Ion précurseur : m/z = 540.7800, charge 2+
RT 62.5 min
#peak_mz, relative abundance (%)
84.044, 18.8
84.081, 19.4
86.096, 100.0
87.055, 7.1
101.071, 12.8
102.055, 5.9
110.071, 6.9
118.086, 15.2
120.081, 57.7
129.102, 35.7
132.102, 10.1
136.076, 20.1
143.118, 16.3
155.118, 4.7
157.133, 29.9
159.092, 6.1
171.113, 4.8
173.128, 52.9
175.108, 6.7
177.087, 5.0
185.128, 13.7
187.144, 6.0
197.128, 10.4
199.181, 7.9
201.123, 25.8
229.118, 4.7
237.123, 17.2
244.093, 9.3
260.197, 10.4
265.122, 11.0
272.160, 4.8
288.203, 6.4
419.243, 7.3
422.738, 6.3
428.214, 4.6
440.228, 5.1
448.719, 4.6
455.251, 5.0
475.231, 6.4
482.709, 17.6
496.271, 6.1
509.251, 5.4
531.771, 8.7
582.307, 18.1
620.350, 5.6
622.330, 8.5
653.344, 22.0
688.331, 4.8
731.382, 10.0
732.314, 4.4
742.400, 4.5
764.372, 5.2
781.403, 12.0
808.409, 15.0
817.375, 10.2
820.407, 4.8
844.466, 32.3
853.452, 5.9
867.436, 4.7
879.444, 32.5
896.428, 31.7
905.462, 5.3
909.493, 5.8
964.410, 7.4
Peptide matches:
- ALDQAYMRI, probability 99%
Monoisotopic mass: 1079.5434 Da | Mass error: +1.9 ppm | Protein match: Janus kinase and microtubule-interacting protein 2 (JAKMIP2, Q96AA8) | Species: Homo sapiens | Observed mass: 1079.545 Da | Order not fixed by the main ion series: A1-L2
Fragment assignments: [(84.044, "immonium Q-NH3"), (86.096, "immonium L/I"), (101.071, "immonium Q"), (132.102, "y_1"), (136.076, "immonium Y"), (157.133, "a_2"), (185.128, "b_2"), (272.160, "a_3"), (288.203, "y_2"), (419.243, "y_3"), (428.214, "b_4"), (448.719, "y_7++"), (475.231, "b_8++"), (531.771, "precursor-H2O++"), (582.307, "y_4"), (653.344, "y_5"), (764.372, "y_6-NH3"), (781.403, "y_6"), (896.428, "y_7")]

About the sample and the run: Biological source: Homo sapiens. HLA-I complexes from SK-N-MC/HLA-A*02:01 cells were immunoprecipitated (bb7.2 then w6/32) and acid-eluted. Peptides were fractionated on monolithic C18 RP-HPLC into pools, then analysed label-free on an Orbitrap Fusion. Sample details: run type: fraction series; strain: SK-N-MC expressing HLA-A*02:01; material: cells; health: Ewing sarcoma; treatment: interferon gamma; dose: 100 IU/mL; time: 24 h; extract: HLA class I peptides (bb7.2 immunoprecipitation); fraction: 1. No protease was used to prepare these peptides. These are HCD spectra acquired on Orbitrap Fusion.